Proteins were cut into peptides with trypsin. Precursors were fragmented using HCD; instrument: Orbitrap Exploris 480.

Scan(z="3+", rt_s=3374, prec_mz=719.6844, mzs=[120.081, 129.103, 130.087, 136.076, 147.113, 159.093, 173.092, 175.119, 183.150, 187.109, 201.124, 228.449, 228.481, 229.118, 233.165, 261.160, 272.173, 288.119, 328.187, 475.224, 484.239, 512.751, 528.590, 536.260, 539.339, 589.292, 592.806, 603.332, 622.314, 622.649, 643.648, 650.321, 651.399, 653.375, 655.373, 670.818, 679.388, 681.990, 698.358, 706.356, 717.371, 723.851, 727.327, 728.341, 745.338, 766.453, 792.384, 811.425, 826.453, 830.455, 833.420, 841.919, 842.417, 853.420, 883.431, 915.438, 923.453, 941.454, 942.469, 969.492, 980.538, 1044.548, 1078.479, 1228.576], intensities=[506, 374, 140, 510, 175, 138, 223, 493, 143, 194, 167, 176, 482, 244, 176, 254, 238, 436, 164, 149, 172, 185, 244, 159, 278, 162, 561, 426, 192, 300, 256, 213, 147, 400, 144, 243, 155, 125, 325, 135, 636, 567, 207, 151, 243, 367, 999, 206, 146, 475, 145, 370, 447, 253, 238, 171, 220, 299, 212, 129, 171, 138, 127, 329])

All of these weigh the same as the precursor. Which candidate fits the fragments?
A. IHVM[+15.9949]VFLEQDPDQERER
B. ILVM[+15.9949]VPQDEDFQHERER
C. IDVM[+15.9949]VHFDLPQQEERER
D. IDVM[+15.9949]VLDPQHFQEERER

The answer is C.

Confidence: firm, 99%
Assignments: [(120.081, "immonium F"), (175.119, "y1"), (201.124, "a2"), (229.118, "b2"), (328.187, "b3"), (475.224, "b4"), (536.260, "y8^2+"), (592.806, "y9^2+"), (643.648, "y15^3+"), (650.321, "y10^2+"), (681.990, "y16^3+"), (698.358, "p-64^3+"), (723.851, "y11^2+"), (792.384, "y12^2+"), (841.919, "y13^2+"), (842.417, "y13^2+ isotope"), (883.431, "y14-64^2+"), (915.438, "y14^2+")]
Probably mixed in: EAGTKEEPVTADVINPM[+15.9949]ALR/3 at m/z 719.70, with y5 603.332, y6 717.371, b7 745.338, y7 830.455, b9 941.454, y9 1044.548, b12 1228.576